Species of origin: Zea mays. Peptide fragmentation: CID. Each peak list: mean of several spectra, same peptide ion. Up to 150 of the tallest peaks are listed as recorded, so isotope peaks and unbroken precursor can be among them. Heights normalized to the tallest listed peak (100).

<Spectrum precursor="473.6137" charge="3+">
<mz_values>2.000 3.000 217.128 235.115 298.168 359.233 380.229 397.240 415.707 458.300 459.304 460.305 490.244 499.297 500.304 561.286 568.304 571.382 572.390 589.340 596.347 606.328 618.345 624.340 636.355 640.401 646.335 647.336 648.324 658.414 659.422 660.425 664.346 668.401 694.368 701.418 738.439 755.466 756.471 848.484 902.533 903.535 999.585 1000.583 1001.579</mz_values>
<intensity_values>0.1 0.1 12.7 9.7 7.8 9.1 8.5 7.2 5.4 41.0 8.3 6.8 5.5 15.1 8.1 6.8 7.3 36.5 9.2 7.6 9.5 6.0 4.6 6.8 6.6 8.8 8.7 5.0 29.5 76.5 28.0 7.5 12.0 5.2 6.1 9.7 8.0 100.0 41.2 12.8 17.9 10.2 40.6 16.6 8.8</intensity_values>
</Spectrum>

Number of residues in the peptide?
Length: 13 residues.

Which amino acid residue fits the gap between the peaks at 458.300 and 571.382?
For a gap of 113.082, the match is leucine or isoleucine (L/I), with residue mass 113.084.

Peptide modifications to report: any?
Modifications to report: none.

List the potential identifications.
HPGKPFPSLVIAR
Est. probability: 99%
Not ruled out: none close

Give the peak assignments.
755.466	y7
658.414	y6
756.471	y7 13C
458.300	y4
999.585	y9
571.382	y5
659.422	y6 13C
902.533	y8
1000.583	y9 13C
664.346	b6
903.535	y8 13C
235.115	b2
572.390	y5 13C
359.233	y3
640.401	y6-H2O
1001.579	y9 13C2
646.335	b6-H2O
380.229	int PGKP
459.304	y4 13C
738.439	y7-NH3
298.168	int PSL
660.425	y6 13C2
397.240	int PSLV
624.340	int PGKPFP
636.355	a6
415.707	b8-H2O²⁺
647.336	b6-H2O 13C